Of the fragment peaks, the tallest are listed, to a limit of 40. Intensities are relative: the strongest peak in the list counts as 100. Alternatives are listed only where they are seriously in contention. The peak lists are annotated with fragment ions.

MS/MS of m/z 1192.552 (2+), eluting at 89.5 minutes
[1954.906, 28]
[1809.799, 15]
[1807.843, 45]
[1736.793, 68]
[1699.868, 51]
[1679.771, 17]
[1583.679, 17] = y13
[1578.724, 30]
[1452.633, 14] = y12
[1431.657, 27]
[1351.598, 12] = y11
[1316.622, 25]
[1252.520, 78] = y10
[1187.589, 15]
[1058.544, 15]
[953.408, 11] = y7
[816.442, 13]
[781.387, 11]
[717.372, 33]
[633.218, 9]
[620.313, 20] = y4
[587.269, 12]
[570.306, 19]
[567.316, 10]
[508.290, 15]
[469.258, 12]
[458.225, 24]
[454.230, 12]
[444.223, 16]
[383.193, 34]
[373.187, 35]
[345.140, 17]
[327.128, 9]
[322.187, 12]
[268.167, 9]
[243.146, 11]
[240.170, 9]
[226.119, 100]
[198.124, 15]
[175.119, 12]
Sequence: FSPGIDALMTVPSDMSDYFYK
ID confidence: 0.90
Mods: none
Elemental formula: C109H158N22O34S2
Matched intensity: 16%
Bonds covered: 6 of 20
Protein's organism: Dreissena polymorpha
Order not fixed by the main ion series: F1-L8, P12-D14, M15-D17, Y18-K21

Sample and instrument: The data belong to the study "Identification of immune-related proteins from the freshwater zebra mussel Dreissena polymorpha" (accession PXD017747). Species of origin: Dreissena polymorpha. The protein sample was treated with trypsin for digestion. Source instrument: Q Exactive HF.